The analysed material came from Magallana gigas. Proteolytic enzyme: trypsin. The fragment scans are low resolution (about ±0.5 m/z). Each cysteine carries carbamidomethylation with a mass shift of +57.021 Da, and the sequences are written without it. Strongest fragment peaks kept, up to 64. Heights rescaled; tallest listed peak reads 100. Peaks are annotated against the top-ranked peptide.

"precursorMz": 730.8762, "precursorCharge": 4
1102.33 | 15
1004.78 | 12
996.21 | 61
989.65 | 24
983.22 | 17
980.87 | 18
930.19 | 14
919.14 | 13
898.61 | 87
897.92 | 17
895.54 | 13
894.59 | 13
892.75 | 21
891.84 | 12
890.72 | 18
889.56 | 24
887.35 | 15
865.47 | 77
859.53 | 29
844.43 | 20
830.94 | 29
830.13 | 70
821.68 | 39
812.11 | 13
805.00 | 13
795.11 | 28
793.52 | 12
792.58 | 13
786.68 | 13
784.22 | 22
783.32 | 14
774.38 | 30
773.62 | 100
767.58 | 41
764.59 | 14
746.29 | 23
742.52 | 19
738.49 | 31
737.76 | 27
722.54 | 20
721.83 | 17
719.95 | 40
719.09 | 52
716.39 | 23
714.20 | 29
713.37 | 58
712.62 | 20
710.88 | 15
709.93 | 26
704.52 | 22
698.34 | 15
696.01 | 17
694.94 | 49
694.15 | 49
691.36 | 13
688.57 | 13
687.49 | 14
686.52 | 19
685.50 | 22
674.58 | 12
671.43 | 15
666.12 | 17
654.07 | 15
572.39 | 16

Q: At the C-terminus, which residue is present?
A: R = arginine.

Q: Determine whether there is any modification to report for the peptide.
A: No, nothing to report.

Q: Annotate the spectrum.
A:
- y13²⁺, 694.15
- y14²⁺ +S, 737.76
- y15²⁺ +A, 773.62
- y16²⁺ +L, 830.13
- y18²⁺ +SL, 930.19
- y23³⁺, 821.68
- y24³⁺ +M, 865.47
- b5, 572.39
- b14²⁺, 767.58
- b6 or y13-H2O²⁺, 685.50

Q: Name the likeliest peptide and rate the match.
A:
* DLVMLLFETSLLASGFSLEEPGTHASR [near certain, 99%]

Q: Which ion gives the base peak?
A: Identity of m/z 773.62: y15²⁺ - the last 15 residues (ASGFSLEEPGTHASR), charge 2+.

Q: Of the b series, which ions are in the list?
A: b5 and b14.

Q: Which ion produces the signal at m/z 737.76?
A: The ion at m/z 737.76 is y14²⁺, corresponding to the last 14 residues (SGFSLEEPGTHASR), charge 2+.

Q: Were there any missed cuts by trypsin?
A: None.